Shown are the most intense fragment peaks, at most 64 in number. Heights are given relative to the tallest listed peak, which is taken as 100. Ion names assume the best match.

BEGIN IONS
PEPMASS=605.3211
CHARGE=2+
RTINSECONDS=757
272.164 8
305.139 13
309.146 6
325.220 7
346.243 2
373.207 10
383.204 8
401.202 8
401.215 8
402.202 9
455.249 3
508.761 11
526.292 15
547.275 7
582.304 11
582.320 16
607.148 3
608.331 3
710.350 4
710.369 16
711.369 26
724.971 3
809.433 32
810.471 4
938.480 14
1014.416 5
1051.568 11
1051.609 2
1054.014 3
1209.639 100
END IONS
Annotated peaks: 272.164 -> b3+, 373.207 -> a4+, 401.202 -> b4+, 526.292 -> y9++, 582.304 -> y5+, 710.369 -> y6+, 809.433 -> y7+, 938.480 -> y8+, 1051.568 -> y9+, 1209.639 -> precursor+
Best match: SALEVQGHNVR, probability 0.99
Modified residues: none
Calculated mass: 1208.6262 Da
Precursor mass error: +1.2 ppm
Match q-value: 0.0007
Source protein: ATP synthase subunit beta, mitochondrial (ATP2, P38482)
Organism: Chlamydomonas reinhardtii

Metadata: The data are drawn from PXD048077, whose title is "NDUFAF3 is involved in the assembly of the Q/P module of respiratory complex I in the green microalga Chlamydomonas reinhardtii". The sample comes from Chlamydomonas reinhardtii. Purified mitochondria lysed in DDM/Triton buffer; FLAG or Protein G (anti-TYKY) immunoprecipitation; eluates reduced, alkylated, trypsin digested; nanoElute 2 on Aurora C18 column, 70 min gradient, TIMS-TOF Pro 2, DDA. Proteins were cut into peptides with trypsin. Instrument for these spectra: Q Exactive.